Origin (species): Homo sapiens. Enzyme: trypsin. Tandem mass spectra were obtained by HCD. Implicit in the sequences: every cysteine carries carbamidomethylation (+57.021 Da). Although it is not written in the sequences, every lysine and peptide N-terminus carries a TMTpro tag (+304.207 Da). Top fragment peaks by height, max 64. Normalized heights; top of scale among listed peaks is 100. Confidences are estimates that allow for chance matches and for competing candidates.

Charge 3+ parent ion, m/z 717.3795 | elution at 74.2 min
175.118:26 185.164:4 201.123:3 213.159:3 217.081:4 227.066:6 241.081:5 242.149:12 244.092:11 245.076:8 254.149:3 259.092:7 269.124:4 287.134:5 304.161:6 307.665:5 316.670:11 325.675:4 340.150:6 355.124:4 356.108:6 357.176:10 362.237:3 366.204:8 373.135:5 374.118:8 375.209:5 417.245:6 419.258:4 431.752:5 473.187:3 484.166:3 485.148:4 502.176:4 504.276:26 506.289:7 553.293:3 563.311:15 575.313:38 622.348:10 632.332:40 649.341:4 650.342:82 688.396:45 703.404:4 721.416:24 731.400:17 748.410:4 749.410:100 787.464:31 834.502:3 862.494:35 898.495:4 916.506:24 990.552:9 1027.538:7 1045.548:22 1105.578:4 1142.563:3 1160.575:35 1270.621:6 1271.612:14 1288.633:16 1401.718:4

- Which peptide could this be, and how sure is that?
  GGSGSVLQDEEVLASLER (99%)

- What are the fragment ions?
  y1+ = 175.118 | y2+ = 304.161 | y3+ = 417.245 | y4+ = 504.276 | y5+ = 575.313 | y6+ = 688.396 | y7+ = 787.464 | y8+ = 916.506 | y9+ = 1045.548 | y10+ = 1160.575 | y11+ = 1288.633 | y12+ = 1401.718 | b1+ = 362.237 | b2+ = 419.258 | b3+ = 506.289 | b4+ = 563.311 | b5+ = 650.342 | b6+ = 749.410 | b7+ = 862.494 | b8+ = 990.552 | b9+ = 1105.578 | y2-NH3+ = 287.134 | y8-H2O+ = 898.495 | y9-H2O+ = 1027.538 | y10-H2O+ = 1142.563 | y11-H2O+ = 1270.621 | y11-NH3+ = 1271.612 | b5-H2O+ = 632.332 | b6-H2O+ = 731.400 | a5+ = 622.348 | a6+ = 721.416 | a7+ = 834.502 | int. VL-CO = 185.164 | int. SL = 201.123 | int. VL = 213.159 | int. DE-CO = 217.081 | int. DE-H2O = 227.066 | int. EE-H2O = 241.081 | int. LQ = 242.149 | int. QD = 244.092 | int. DE = 245.076 | int. EE = 259.092 | int. QDE-H2O = 355.124 | int. DEE-H2O = 356.108 | int. LQD = 357.176 | int. QDE = 373.135 | int. DEE = 374.118 | int. DEEV = 473.187 | int. QDEE = 502.176

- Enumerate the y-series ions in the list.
  y1, y2, y3, y4, y5, y6, y7, y8, y9, y10, y11 and y12.

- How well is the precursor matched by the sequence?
  The computed m/z is 717.3802; the error is therefore -1.0 ppm.

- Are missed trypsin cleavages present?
  Missed sites: 0.